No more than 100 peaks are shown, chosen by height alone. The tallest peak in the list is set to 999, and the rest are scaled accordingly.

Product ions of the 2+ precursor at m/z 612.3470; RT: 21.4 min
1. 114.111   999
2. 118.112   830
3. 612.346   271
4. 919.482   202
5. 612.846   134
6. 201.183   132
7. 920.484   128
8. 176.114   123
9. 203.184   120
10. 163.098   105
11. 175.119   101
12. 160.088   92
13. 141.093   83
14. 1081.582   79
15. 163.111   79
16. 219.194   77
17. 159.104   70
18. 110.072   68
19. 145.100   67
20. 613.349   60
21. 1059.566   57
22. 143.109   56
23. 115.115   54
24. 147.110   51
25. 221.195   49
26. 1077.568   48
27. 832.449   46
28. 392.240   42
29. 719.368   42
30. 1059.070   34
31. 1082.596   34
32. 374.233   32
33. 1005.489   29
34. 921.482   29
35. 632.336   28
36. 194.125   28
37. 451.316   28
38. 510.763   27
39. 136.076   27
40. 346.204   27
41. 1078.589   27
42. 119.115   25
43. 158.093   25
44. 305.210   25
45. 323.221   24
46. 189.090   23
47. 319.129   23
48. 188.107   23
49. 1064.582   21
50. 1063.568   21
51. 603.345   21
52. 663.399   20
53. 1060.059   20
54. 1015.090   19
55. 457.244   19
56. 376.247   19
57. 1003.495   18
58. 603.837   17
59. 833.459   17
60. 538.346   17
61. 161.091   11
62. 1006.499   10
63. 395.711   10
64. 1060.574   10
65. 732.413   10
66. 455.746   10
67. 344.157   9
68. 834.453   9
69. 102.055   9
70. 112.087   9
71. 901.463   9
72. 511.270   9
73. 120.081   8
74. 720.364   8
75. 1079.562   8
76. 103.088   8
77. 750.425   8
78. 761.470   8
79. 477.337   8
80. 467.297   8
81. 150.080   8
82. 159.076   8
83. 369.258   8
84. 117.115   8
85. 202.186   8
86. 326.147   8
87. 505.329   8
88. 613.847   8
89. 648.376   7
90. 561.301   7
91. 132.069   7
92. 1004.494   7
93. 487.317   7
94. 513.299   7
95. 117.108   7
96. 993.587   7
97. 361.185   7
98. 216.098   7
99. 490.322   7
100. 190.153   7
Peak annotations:
* 175.12 = y1
* 361.19 = y3
* 561.30 = y5
* 632.34 = y6
* 719.37 = y7
* 832.45 = y8
* 392.24 = b1
* 505.33 = b2
* 663.40 = b4
* 750.43 = b5
* 158.09 = y1-NH3
* 344.16 = y3-NH3
* 457.24 = y4-NH3
* 487.32 = b2-H2O
* 732.41 = b5-H2O
* 477.34 = a2
* 603.35 = precursor-H2O^2
* 603.84 = precursor-NH3^2
* 612.35 = precursor^2
* 102.06 = imm. E
* 112.09 = imm. R-NH3
* 114.11 = reporter
* 115.12 = reporter
* 117.11 = reporter
* 117.12 = reporter
* 118.11 = reporter
* 119.12 = reporter
* 612.85 = precursor^2 isotope
* 613.35 = precursor^2 2nd isotope
* 613.85 = precursor^2 3rd isotope
* 833.46 = y8 isotope
Putative peptide: (itraq8)-SLSASLGER
Conf.: secure, 99%
Elemental formula: C44[13C]7H90N15[15N]O18
Mass error: -2.4 ppm
Matched intensity: 54%
Residues the ladder does not order: G7-E8

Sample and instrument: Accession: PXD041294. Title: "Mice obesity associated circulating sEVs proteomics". Plasma/serum diluted in PBS, differential centrifugation, ultracentrifugation at 160,000 x g with 0.22 µm filtration to isolate sEVs; trypsin digestion, iTRAQ 8-plex labelling, two-dimensional LC, Q Exactive Orbitrap DDA top 20. Conditions of this sample: organism: Mus musculus; strain: C57BL/6; material: circulating small extracellular vesicles from blood; extract: ultracentrifugation-purified small extracellular vesicles, tryptic peptides; diet: control diet and high fat diet samples mixed (iTRAQ). enzyme=trypsin. Spectra were acquired on Q Exactive.